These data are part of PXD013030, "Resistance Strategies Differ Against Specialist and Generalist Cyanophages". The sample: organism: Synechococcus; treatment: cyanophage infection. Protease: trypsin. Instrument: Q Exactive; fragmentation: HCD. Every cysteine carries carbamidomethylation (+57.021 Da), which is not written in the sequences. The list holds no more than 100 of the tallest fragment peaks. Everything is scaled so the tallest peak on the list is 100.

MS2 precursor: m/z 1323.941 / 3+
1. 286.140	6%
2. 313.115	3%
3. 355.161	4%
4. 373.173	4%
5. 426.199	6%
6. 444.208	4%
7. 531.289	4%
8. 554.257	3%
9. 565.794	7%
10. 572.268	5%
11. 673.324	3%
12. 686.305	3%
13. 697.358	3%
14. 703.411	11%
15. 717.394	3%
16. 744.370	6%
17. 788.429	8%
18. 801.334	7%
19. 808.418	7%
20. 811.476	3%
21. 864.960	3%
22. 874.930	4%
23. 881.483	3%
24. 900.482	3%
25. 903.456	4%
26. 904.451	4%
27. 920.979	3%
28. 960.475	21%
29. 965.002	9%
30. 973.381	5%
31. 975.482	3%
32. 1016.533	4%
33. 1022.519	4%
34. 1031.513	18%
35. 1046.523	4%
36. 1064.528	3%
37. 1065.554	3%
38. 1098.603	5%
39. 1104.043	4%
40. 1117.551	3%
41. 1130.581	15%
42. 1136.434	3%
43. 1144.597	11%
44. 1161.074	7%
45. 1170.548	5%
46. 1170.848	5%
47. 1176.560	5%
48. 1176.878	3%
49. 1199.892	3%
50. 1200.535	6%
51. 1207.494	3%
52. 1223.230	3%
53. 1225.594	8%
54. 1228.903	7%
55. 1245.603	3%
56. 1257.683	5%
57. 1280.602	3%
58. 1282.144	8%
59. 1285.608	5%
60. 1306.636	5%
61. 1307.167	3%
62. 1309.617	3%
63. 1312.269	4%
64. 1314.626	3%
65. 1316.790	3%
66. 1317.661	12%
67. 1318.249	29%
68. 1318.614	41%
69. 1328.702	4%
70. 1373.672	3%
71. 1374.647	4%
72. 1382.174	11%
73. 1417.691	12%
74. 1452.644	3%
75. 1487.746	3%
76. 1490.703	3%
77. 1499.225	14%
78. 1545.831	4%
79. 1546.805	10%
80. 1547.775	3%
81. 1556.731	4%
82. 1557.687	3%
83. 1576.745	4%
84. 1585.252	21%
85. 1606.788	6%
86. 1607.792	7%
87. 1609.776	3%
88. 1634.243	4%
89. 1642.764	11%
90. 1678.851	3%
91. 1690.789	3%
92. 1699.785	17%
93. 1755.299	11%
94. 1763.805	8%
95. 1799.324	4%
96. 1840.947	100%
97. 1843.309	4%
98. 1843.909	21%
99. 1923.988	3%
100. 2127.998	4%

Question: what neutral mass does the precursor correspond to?
Take the m/z, subtract 1.00728, multiply what remains by 3, and you get 3968.801 Da.

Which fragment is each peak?
y6 703.411
y9 1016.533
y10 1130.581
y10^2+ 565.794
y11 1245.603
y12 1374.647
y13 1487.746
y13^2+ 744.370
y14^2+ 808.418
y15^2+ 864.960
y16^2+ 900.482
y17^2+ 965.002
y18^2+ 1022.519
y19^2+ 1104.043
y20^2+ 1161.074
y21^2+ 1225.594
y22^2+ 1282.144
y23^2+ 1317.661
y24^2+ 1382.174
y25^2+ 1417.691
y26^2+ 1499.225
y27^2+ 1556.731
y28^2+ 1585.252
y29^2+ 1642.764
y30^2+ 1699.785
y31^2+ 1763.805
y32^2+ 1799.324
y33^3+ 1228.903
y35^3+ 1285.608
b3 286.140
b4 373.173
b5 444.208
b6 572.268
b7 686.305
b8 801.334
b10 973.381
b11 1136.434
b12 1207.494
y24-17^2+ 1373.672
y26-17^2+ 1490.703
y28-17^2+ 1576.745
y29-17^2+ 1634.243
y30-18^2+ 1690.789
y31-17^2+ 1755.299
b4-18 355.161
b5-18 426.199
b6-18 554.257
prec-17^3+ 1318.249

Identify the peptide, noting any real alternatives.
DGLSAQNDGDYAEALENYDEALKLEDNPTDRGETLK (0.99)